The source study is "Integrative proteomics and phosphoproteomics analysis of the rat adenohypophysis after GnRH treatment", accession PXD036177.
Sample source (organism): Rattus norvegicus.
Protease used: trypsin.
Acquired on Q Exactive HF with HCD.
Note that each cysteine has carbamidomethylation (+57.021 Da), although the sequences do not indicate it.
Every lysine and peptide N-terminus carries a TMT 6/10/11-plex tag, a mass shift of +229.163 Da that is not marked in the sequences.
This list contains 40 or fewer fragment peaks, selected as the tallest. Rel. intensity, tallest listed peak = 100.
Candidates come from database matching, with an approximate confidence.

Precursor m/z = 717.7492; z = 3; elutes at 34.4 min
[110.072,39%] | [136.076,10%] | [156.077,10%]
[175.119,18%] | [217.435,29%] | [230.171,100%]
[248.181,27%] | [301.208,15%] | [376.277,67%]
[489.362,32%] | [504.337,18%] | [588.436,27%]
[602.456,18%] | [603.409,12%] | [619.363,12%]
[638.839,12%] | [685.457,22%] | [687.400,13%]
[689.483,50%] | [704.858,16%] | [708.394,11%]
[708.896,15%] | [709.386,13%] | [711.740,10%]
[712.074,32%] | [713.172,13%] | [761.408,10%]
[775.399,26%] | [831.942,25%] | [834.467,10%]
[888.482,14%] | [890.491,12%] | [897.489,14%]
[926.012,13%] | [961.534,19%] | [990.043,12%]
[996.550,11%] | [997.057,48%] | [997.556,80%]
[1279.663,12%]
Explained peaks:
  376.277 y1
  489.362 y2
  890.491 y11++
  926.012 y12++
  301.208 b1
  638.839 b8++
  775.399 b10++
  831.942 b11++
  888.482 b12++
  711.740 precursor-H2O+++
  712.074 precursor-NH3+++
  230.171 whole tag
Proposed sequence: AAGEKSCNCLLLK - firm, 99%
Calculated mass: 2150.2160 Da | Precursor mass error: +4.5 ppm | Matched intensity: 38% | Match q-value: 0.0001 | Order not fixed by the main ion series: G3-N8, C9-L10